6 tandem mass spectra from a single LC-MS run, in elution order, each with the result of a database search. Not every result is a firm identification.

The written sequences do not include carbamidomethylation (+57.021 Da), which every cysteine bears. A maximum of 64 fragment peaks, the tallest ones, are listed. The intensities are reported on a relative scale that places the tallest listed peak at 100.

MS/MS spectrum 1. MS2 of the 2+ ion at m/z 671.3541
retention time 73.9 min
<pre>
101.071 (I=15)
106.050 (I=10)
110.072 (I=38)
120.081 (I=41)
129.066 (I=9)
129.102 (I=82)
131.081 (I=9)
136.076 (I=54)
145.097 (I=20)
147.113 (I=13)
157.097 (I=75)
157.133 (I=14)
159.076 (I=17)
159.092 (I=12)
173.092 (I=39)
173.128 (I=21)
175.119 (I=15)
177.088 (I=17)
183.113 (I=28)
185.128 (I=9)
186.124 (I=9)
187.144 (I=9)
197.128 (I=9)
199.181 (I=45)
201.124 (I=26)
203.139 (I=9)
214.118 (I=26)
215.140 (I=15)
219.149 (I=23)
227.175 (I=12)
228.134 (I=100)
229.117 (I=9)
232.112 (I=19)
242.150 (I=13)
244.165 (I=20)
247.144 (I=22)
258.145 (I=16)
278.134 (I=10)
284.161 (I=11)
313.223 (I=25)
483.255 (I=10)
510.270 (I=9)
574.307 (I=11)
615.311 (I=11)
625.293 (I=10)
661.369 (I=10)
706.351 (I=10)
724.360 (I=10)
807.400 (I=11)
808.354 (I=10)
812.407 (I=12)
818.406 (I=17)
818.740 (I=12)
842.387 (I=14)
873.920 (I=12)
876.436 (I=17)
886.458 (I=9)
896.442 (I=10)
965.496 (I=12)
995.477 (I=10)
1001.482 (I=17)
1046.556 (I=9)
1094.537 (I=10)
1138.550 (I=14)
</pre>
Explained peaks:
y1 +S: 106.05
y2 +A: 177.09
y3 +T: 278.13
y6 +HTV: 615.31
y9 +ATV: 886.46
y10 +D: 1001.48
b2 +VG: 157.10
b3 +A: 228.13
b10: 965.50
b10^2: 483.26
y2-H2O: 159.08
b11-H2O: 1046.56
b12-H2O^2: 574.31
a2: 129.10
int GAL: 242.15
Imm-H: 110.07
First choice: VGALDATVHTVTAS, 99%
Formula: C57H96N16O21
Error: +0.0 ppm
Matched intensity: 36%
From protein: protein disulfide-isomerase (NEMVEDRAFT_v1g117546, A7SGL1)
Organism: Nematostella vectensis
Cleavage: one end was not made by the enzyme

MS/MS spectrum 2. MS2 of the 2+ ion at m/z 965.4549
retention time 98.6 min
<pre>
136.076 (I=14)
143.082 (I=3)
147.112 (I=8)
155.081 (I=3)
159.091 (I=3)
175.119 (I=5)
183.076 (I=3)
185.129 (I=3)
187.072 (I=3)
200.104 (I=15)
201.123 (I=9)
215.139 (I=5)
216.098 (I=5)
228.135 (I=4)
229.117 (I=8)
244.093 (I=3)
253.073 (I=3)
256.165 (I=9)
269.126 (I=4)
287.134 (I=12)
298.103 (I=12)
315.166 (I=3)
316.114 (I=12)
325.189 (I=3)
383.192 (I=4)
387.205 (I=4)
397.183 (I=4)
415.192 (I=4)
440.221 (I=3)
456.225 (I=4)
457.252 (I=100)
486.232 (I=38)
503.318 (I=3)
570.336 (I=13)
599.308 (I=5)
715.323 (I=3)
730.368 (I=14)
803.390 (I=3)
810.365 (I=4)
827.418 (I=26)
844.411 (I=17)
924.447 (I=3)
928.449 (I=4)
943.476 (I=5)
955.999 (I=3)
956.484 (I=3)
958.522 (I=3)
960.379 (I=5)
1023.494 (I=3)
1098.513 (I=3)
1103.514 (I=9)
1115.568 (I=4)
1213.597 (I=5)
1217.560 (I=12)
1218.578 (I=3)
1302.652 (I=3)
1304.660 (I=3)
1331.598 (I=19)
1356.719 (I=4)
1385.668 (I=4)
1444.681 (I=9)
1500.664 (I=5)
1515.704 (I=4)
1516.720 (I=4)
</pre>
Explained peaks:
y1 +R: 175.12
y4 +PGQ: 457.25
y5 +L: 570.34
y6 +C: 730.37
y7 +N: 844.41
y8 +V: 943.48
y9 +C: 1103.51
y10 +N: 1217.56
y11 +N: 1331.60
y12 +L: 1444.68
y13 +A: 1515.70
b2 +(carb)-GV: 200.10
b3 +S: 287.13
b4 +Q: 415.19
b5 +A: 486.23
y4-NH3: 440.22
b3-H2O: 269.13
b4-H2O: 397.18
int PG: 155.08
int AL: 185.13
int SQ: 216.10
int LN: 228.14
int VSQ: 315.17
First choice: (carb)-GVSQALNNCVNCLPGQR, 90%
Formula: C76H128N28O27S2
Error: +0.4 ppm
Matched intensity: 58%
From protein: Talin (NEMVEDRAFT_v1g159935, A7RL15)
Organism: Nematostella vectensis

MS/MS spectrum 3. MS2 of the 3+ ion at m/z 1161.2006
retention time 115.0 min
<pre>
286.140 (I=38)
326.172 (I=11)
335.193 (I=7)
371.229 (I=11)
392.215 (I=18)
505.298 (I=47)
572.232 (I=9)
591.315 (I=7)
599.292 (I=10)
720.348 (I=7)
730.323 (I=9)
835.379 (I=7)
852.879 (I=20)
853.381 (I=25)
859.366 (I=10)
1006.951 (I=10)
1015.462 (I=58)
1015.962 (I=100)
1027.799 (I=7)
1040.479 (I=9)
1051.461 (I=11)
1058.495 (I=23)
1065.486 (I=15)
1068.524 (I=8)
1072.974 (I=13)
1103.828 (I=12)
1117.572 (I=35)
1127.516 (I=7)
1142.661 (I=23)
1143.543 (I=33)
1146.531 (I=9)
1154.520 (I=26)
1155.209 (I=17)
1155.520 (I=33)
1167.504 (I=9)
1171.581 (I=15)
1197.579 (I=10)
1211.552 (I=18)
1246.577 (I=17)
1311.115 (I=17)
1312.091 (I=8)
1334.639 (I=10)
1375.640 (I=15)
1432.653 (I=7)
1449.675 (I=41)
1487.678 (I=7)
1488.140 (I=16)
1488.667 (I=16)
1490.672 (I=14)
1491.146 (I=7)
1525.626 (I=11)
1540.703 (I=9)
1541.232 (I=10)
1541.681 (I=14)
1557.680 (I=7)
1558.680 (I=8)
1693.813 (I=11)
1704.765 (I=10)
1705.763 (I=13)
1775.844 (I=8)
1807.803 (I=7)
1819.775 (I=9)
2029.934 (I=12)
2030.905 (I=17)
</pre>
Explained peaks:
y3 +TSK: 335.19
y4 +G: 392.22
y5 +I: 505.30
y9: 1068.52
y10 +E: 1197.58
y10^2: 599.29
y13 +NMD: 1557.68
y14 +F: 1704.77
y14^2: 852.88
y15 +D: 1819.78
y17 +PI: 2029.93
y17^2: 1015.46
y18^2 +D: 1072.97
y19^2 +Y: 1154.52
y21^2 +AL: 1246.58
y24^2 +DEK: 1432.65
y26^2 +TD: 1540.70
b3 +VAD: 286.14
b7: 730.32
b8 +E: 859.37
b10 +KA: 1058.50
b11 +L: 1171.58
b12 +Y: 1334.64
b13 +D: 1449.68
b25^2: 1487.68
y17-NH3^2: 1006.95
b10-H2O: 1040.48
int DPI: 326.17
y14^2 iso1: 853.38
y17^2 iso1: 1015.96
y13 iso1: 1558.68
y14 iso1: 1705.76
First choice: VADLTDDEKALYDPIDFNMDEYREDIGTSK via the M+3 peak, 98%
Formula: C150H228N36O57S
Matched intensity: 58%
From protein: Peptidase M20 dimerisation domain-containing protein (NEMVEDRAFT_v1g183701, A7RZC0)
Organism: Nematostella vectensis

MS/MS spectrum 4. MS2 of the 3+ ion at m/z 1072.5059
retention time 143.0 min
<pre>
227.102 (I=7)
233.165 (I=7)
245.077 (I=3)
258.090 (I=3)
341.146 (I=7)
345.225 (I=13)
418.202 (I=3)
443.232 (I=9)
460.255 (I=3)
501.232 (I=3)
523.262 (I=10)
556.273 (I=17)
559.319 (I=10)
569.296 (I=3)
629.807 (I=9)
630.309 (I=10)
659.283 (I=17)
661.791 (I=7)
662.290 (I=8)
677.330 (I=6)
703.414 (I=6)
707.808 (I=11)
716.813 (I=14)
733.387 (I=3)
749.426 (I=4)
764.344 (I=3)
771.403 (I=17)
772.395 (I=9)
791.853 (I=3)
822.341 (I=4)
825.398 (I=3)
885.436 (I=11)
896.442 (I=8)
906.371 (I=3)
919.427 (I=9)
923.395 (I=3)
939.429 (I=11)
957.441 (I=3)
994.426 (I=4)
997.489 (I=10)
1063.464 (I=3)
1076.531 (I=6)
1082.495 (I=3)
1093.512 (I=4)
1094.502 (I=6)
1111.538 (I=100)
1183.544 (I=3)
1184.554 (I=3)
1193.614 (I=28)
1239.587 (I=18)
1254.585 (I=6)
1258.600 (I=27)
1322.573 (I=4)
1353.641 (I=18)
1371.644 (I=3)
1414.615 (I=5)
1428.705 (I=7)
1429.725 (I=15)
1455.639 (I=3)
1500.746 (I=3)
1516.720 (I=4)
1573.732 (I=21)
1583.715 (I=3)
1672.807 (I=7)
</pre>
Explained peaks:
y3 +AVR: 345.23
y4 +D: 460.26
y5 +V: 559.32
y7 +PD: 771.40
y8 +N: 885.44
y8^2: 443.23
y10 +PE: 1111.54
y10^2: 556.27
y11 +F: 1258.60
y11^2: 629.81
y13 +GL: 1428.71
b8: 919.43
b9 +Y: 1082.50
b10 +T: 1183.54
b11 +A: 1254.59
b12 +V: 1353.64
y10-H2O: 1093.51
y10-NH3: 1094.50
y12-H2O^2: 677.33
a2: 233.17
int PE: 227.10
int PC: 258.09
int PEN: 341.15
int PCSSNI: 659.28
y11^2 iso1: 630.31
b10 iso1: 1184.55
First choice: FIPCSSNIYTAVNDMAGLFPENPDVDAVR via the M+3 peak, 60% or FIPCSSNIYTAVN(deam)DMAGLFPENPDVDAVR via the M+2 peak, 30%
A deamidated peptide is hard to tell from a heavier isotope of the unmodified one.
From protein: Arf-GAP domain-containing protein (NEMVEDRAFT_v1g241184, A7RWJ1)
Organism: Nematostella vectensis

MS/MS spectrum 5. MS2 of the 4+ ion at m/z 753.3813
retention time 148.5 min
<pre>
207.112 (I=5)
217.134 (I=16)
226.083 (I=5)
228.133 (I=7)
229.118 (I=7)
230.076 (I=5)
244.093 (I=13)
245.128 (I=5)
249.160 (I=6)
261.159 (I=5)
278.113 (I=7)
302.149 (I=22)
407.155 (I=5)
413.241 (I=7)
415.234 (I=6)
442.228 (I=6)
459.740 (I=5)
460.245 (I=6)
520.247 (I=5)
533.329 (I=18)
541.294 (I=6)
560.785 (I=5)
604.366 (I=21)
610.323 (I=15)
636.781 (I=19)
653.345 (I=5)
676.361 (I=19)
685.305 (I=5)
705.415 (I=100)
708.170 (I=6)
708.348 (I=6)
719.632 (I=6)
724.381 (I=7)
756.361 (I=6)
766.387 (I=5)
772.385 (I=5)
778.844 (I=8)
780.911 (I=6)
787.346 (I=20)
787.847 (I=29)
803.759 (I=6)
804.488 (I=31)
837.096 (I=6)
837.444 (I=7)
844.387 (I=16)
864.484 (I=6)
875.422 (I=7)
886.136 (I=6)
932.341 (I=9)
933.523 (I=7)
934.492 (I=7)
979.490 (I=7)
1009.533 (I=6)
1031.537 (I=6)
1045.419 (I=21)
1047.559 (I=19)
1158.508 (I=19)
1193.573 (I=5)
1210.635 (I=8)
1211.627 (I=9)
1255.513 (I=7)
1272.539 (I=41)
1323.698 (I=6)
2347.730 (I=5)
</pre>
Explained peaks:
y5: 533.33
y6 +A: 604.37
y7 +T: 705.42
y8 +V: 804.49
y9 +E: 933.52
y10 +N: 1047.56
y11 +Y: 1210.64
y12 +L: 1323.70
b8: 932.34
b9 +L: 1045.42
b10 +L: 1158.51
b11 +N: 1272.54
b11^2: 636.78
b12^2 +P: 685.31
b14^2 +FG: 787.35
y12-H2O^2: 653.35
b11-NH3: 1255.51
b14-NH3^2: 778.84
a3: 245.13
int NE-H2O: 226.08
int LN: 228.13
int EV: 229.12
int ND: 230.08
int NE: 244.09
int YN: 278.11
int PFG: 302.15
int YNE: 407.16
int PFGL: 415.23
b14^2 iso1: 787.85
First choice: ASNDEDHYLLNPFGLLYNEVTASSLVK via the M+1 peak, 99%
Formula: C135H205N33O45
Matched intensity: 65%

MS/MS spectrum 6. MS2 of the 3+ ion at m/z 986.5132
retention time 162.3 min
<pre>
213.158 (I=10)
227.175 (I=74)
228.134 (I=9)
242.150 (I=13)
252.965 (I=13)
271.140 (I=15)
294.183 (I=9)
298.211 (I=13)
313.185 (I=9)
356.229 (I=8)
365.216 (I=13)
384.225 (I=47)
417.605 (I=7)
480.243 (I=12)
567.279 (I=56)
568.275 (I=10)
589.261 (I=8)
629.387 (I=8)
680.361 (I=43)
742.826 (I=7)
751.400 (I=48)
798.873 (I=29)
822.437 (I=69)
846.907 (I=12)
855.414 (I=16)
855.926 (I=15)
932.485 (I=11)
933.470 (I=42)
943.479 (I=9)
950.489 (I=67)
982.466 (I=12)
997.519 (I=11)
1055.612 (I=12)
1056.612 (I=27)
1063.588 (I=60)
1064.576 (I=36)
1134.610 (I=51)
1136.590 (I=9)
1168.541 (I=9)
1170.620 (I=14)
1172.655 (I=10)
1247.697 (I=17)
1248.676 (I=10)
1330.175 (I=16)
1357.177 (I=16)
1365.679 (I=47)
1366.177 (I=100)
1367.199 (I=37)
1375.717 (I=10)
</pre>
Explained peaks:
y2 +FK: 294.18
y3 +A: 365.22
y4 +D: 480.24
y5 +S: 567.28
y6 +I: 680.36
y7 +A: 751.40
y8 +A: 822.44
y9 +Q: 950.49
y10 +I: 1063.59
y11 +A: 1134.61
y12 +L: 1247.70
y25^2: 1330.18
y26^2 +A: 1365.68
b2 +II: 227.18
b3 +A: 298.21
b16^2: 855.41
y9-H2O: 932.49
y9-NH3: 933.47
y26-NH3^2: 1357.18
b13-H2O: 1375.72
b16-NH3^2: 846.91
int LV: 213.16
int LN: 228.13
int QL: 242.15
int QAA: 271.14
int QLA: 313.19
int AIQA: 384.23
y26^2 iso1: 1366.18
First choice: IIAGDMTLVDHLNGMQLAIQAAISDAFK via the M+1 peak, 80% or IIAGDMTLVDHLN(deam)GMQLAIQAAISDAFK, 5%
A deamidated peptide is hard to tell from a heavier isotope of the unmodified one.
From protein: Beta-catenin-interacting ICAT domain-containing protein (NEMVEDRAFT_v1g175999, A7T0N0)
Organism: Nematostella vectensis

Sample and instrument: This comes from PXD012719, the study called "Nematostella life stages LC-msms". The material is from Nematostella vectensis. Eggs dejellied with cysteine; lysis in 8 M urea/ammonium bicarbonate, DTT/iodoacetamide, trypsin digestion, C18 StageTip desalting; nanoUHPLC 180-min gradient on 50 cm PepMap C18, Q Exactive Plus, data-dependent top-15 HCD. The proteins underwent trypsin digestion. Peptides were fragmented with HCD.